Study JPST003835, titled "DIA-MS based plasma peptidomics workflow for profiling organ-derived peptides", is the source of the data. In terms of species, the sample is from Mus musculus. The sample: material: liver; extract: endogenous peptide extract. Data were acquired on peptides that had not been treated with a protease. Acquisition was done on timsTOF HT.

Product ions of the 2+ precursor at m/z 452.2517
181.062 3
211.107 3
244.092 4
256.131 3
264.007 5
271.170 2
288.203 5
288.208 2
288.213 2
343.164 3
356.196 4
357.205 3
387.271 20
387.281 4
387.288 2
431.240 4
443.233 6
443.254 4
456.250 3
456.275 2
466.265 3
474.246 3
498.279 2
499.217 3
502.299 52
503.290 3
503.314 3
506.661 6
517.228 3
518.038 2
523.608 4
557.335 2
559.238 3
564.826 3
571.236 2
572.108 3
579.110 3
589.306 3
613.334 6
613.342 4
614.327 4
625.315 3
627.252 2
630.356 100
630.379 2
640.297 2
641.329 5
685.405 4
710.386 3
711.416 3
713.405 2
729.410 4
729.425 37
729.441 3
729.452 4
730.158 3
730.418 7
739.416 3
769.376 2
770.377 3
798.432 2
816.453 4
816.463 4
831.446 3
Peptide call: SSVQDVLR - high
PTMs: none | Error: +7.4 ppm | Protein: Aminomethyltransferase, mitochondrial (Amt, Q8CFA2) | Position in protein: 27-34 | Measured neutral mass: 902.489 Da
Ions assigned: 244.092 (int(QD)); 256.131 (b3-H2O); 288.203 (y2); 387.271 (y3); 499.217 (b5-H2O); 502.299 (y4); 517.228 (b5); 613.334 (y5-NH3); 630.356 (y5); 711.416 (y6-H2O); 729.425 (y6); 816.453 (y7)